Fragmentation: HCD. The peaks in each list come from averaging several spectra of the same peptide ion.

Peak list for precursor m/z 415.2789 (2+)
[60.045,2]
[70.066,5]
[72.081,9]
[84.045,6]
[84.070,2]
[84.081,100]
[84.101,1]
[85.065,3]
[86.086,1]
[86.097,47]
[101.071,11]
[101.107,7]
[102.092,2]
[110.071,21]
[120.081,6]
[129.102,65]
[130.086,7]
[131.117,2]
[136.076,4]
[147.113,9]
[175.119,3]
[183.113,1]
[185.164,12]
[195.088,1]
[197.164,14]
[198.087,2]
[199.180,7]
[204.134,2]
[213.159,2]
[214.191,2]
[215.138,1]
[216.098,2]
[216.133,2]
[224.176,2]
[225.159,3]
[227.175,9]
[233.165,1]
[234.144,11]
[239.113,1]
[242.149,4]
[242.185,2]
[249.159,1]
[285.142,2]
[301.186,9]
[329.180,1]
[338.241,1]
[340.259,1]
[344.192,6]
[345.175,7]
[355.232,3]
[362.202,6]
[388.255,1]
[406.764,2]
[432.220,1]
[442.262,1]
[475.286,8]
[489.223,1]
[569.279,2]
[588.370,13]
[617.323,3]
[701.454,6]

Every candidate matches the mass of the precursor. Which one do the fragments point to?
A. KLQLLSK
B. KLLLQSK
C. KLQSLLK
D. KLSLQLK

KLLLQSK, listed as B.

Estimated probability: 98%
Annotation: y1 at 147.113; y2 at 234.144; y3 at 362.202; y4 at 475.286; y5 at 588.370; y6 at 701.454; b2 at 242.185; y1-H2O at 129.102; y1-NH3 at 130.086; y2-H2O at 216.133; y3-H2O at 344.192; y3-NH3 at 345.175; b2-H2O at 224.176; b2-NH3 at 225.159; b3-NH3 at 338.241; a1 at 101.107; a2 at 214.191; precursor-NH3^2+ at 406.764; int(LQS) at 329.180; int(LLL) at 340.259; int(LLQ) at 355.232; int(LLQS) at 442.262; imm. S at 60.045; imm. Q-NH3 at 84.045; imm. K-NH3 at 84.081; imm. L/I at 86.097; imm. Q at 101.071